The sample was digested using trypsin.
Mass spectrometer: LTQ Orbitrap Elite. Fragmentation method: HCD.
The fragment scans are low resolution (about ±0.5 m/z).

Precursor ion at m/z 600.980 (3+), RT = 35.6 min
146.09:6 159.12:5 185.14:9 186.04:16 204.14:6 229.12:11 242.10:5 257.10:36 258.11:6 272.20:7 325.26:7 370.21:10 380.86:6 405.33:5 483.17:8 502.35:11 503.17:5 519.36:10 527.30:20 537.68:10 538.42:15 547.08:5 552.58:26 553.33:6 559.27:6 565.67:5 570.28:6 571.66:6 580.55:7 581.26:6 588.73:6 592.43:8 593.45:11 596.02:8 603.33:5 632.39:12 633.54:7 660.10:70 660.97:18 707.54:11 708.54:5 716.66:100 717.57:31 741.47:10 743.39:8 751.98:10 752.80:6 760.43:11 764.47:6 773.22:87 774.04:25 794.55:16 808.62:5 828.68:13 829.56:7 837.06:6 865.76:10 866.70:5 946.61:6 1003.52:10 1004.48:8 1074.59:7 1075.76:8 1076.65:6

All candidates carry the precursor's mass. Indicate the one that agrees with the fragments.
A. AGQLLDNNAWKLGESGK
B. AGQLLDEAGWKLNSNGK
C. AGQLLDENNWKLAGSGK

It is B, AGQLLDEAGWKLNSNGK. Match counts for b and y ions: 10 for A, 20 for B and 12 for C.

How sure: 99%
Fragment assignments: 159.12 [imm W] | 204.14 [y2+] | 229.12 [a3+] | 257.10 [b3+] | 370.21 [b4+] | 380.86 [y7++] | 405.33 [y4+] | 483.17 [b5+] | 502.35 [y9++] | 519.36 [y5+] | 537.68 [y10++] | 570.28 [a6+] | 581.26 [b6-NH3+] | 593.45 [y11-H2O++] | 632.39 [y6+] | 660.10 [y12++] | 707.54 [y13-H2O++] | 716.66 [y13++] | 743.39 [y7-NH3+] | 760.43 [y7+] | 773.22 [y14++] | 837.06 [y15++] | 865.76 [y16++] | 946.61 [y8+] | 1003.52 [y9+] | 1074.59 [y10+]